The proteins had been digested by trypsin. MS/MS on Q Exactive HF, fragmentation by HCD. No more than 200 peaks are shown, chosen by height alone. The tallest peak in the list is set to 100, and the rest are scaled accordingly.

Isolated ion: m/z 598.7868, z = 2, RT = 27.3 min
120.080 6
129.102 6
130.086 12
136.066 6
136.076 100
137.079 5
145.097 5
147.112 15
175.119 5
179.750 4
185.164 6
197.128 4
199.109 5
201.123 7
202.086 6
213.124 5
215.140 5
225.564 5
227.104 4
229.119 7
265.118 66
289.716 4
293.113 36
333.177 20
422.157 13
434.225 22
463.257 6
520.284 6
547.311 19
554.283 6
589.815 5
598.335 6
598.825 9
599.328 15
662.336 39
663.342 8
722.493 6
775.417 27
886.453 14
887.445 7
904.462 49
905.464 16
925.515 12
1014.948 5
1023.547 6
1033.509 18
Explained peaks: y1 +K (147.11); y3 +GE (333.18); y4 +T (434.23); y5 +L (547.31); y6 +D (662.34); y7 +I (775.42); y8 +E (904.46); y9 +E (1033.51); b2 +YE (293.11); b3 +E (422.16); y1-H2O (129.10); y1-NH3 (130.09); y8-H2O (886.45); y8-NH3 (887.45); a2 (265.12); int. LT-H2O (197.13); int. ID-CO (201.12); int. LT (215.14); int. ID (229.12); imm(Y) (136.08); imm(Y) iso1 (137.08); y6 iso1 (663.34); y8 iso1 (905.46)
Peptide candidates:
1) YEEIDLTGEK (confidence 99%)
Modifications: none
Chemical formula: C52H81N11O21
Theoretical neutral mass: 1195.5608 Da
Mass error: -1.5 ppm
Share of listed intensity explained: 78%
Bond coverage: 8 of 9
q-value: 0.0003
Neutral mass: 1195.559 Da
Order not shown by the fragments: G8-E9